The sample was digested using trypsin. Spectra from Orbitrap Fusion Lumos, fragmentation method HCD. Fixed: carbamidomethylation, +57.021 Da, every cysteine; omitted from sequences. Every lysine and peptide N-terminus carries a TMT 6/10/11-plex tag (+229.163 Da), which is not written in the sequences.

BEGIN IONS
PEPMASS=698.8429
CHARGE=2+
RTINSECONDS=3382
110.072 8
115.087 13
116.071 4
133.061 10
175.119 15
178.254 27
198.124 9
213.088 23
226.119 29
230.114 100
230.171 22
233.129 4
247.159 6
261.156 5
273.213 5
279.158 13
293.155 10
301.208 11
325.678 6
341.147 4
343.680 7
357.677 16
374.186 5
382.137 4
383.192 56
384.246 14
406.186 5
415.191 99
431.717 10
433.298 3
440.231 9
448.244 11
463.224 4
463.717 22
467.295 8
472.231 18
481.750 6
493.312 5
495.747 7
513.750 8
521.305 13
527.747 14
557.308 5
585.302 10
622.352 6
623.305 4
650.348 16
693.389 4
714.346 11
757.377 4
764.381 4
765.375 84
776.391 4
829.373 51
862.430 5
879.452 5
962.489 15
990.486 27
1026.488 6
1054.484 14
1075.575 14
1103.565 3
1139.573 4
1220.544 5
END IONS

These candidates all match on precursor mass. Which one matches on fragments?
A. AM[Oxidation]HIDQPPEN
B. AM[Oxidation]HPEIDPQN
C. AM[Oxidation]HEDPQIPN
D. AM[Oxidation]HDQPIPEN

AM[Oxidation]HEDPQIPN, choice C. Matches among the b and y ions: 4 for A, 4 for B, 11 for C and 5 for D.

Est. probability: 0.99
Peak annotations: 230.114 -> y2 | 415.191 -> b5^2 | 765.375 -> b5-CH4SO | 829.373 -> b5 | 226.119 -> PQ internal | 990.486 -> b7-CH4SO | 213.088 -> y2-NH3 | 230.171 -> whole tag | 463.717 -> b6^2 | 650.348 -> b4-CH4SO | 384.246 -> b2-CH4SO | 527.747 -> b7^2 | 1054.484 -> b7 | 521.305 -> b3-CH4SO | 714.346 -> b4 | 448.244 -> b2 | 301.208 -> b1 | 585.302 -> b3 | 133.061 -> y1 | 198.124 -> PQ-CO internal | 110.072 -> H immonium | 1026.488 -> a7 | 406.186 -> b5-H2O^2 | 557.308 -> a3 | 862.430 -> b6-CH4SO | 273.213 -> a1 | 341.147 -> DPQ internal | 382.137 -> HED internal | 1103.565 -> b8-CH4SO